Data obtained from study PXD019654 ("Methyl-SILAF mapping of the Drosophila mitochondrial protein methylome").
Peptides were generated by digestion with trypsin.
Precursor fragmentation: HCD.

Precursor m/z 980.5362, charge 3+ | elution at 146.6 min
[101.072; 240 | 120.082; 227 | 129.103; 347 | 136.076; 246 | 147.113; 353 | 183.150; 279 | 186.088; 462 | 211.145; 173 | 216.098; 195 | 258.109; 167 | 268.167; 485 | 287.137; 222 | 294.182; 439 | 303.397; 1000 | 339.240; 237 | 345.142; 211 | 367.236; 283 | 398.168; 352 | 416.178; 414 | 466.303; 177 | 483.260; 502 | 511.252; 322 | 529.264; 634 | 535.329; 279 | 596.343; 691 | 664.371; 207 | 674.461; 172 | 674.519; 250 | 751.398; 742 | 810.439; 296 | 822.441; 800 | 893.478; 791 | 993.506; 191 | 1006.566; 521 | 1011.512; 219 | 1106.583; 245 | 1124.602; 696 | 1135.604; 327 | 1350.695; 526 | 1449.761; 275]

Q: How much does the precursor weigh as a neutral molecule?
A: 2938.587 Da, the result of (m/z minus 1.00728) times 3.

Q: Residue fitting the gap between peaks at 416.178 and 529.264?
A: Observed difference: 113.086. Matching residue: leucine or isoleucine (L/I). Residue mass: 113.084.

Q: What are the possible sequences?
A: ETGQIPASINIPLGVVSQELAASEQLFK (0.99)

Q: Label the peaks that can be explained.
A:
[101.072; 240 [imm Q] | 120.082; 227 [imm F] | 129.103; 347 [y1-H2O] | 136.076; 246 [?] | 147.113; 353 [y1] | 183.150; 279 [int. IP-CO] | 186.088; 462 [int. GQ] | 211.145; 173 [int. IP] | 216.098; 195 [int. SQ] | 258.109; 167 [int. QE] | 268.167; 485 [y4++] | 287.137; 222 [int. TGQ] | 294.182; 439 [y2] | 303.397; 1000 [?] | 339.240; 237 [?] | 345.142; 211 [int. SQE] | 367.236; 283 [int. PLGV] | 398.168; 352 [b4-H2O] | 416.178; 414 [b4] | 466.303; 177 [int. PLGVV] | 483.260; 502 [int. PASIN] | 511.252; 322 [b5-H2O] | 529.264; 634 [b5] | 535.329; 279 [y4] | 596.343; 691 [int. PASINI] | 664.371; 207 [y5] | 674.461; 172 [?] | 674.519; 250 [?] | 751.398; 742 [y6] | 810.439; 296 [?] | 822.441; 800 [y7] | 893.478; 791 [y8] | 993.506; 191 [b10-H2O] | 1006.566; 521 [y9] | 1011.512; 219 [b10] | 1106.583; 245 [b11-H2O] | 1124.602; 696 [b11] | 1135.604; 327 [y10] | 1350.695; 526 [y12] | 1449.761; 275 [y13]]

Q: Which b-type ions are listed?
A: b4, b5, b10 and b11.

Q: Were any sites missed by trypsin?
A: No, none.